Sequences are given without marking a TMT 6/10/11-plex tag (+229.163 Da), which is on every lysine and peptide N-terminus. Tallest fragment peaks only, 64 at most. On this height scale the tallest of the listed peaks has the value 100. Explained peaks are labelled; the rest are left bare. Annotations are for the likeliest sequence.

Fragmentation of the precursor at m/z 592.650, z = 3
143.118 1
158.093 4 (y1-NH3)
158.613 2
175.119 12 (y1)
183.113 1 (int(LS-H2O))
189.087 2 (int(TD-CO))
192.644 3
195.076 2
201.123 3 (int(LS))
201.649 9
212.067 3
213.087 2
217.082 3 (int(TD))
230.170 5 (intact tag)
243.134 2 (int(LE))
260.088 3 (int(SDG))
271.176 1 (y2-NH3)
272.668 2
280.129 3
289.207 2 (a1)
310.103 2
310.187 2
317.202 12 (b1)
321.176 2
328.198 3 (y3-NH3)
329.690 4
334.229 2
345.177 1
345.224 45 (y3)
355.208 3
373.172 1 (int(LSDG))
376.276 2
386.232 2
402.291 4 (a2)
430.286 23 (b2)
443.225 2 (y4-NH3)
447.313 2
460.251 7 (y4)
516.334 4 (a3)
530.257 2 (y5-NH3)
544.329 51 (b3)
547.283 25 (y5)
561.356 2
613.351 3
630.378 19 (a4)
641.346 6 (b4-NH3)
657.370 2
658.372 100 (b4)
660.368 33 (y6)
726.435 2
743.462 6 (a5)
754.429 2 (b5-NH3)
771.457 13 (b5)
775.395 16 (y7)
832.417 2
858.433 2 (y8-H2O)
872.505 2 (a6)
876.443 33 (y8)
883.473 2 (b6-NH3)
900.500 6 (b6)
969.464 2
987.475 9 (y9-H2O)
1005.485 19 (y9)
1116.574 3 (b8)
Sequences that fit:
1. SINNLETDLSDGLR: firm
Elemental formula: C71[13C]4H127N20[15N]O28
Calculated mass: 1774.9264 Da
Matched intensity: 89%
Cleavages seen: 12 of 13
Protein match: Filamin-A (cher, Q9VEN1)
Residues: 35-48
Taxon: Drosophila melanogaster
Observed mass: 1774.928 Da
Order not shown by the fragments: G12-L13

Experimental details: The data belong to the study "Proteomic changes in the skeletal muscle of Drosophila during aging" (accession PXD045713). Origin (species): Drosophila melanogaster. Sample conditions: run type: fraction series; strain: w1118; material: thorax (skeletal muscle), male; mixed conditions: age 1 week and 8 weeks; fraction: 9. Digestion enzyme: trypsin. Spectra from Orbitrap Fusion, fragmentation method HCD.